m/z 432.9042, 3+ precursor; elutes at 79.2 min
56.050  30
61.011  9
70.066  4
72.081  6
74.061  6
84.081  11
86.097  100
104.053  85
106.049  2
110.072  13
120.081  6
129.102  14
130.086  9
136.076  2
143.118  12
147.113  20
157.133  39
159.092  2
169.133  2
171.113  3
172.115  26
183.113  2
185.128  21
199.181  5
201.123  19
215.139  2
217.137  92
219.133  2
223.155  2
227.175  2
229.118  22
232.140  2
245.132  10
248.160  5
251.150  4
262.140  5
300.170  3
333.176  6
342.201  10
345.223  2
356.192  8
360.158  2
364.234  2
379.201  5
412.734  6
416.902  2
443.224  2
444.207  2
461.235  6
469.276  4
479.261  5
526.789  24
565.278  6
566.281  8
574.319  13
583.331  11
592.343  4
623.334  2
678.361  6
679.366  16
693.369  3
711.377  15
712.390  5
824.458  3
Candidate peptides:
1. MIDLIHLQADK [firm]
Modifications: none
Mass error: +0.0 ppm
Intensity explained: 70%
Backbone bonds with an ion: 10 of 10
From protein: serine--tRNA ligase (CNAG_01435, J9VKD0)
Neutral mass: 1295.691 Da
Peak labels:
- y1, 147.113
- y1++, 74.061
- y2, 262.140
- y3, 333.176
- y4, 461.235
- y5, 574.319
- y6, 711.377
- y6++, 356.192
- y7, 824.458
- y7++, 412.734
- y8++, 469.276
- y9++, 526.789
- y10++, 583.331
- b2, 245.132
- b3, 360.158
- y1-H2O, 129.102
- y1-NH3, 130.086
- y4-H2O, 443.224
- y4-NH3, 444.207
- y6-H2O, 693.369
- a2, 217.137
- internal-LI-CO, 199.181
- internal-ID-CO, 201.123
- internal-IH-CO, 223.155
- internal-LI, 227.175
- internal-ID, 229.118
- internal-IH, 251.150
- internal-IDL, 342.201
- internal-LIH, 364.234
- internal-DLIH, 479.261
- Imm-K-NH3, 84.081
- Imm-L/I, 86.097
- Imm-M, 104.053
- Imm-H, 110.072

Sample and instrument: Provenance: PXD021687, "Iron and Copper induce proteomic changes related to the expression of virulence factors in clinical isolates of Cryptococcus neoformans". Taxon: Cryptococcus neoformans VNI. Enzyme used for proteolysis: trypsin. Data were collected on Q Exactive HF.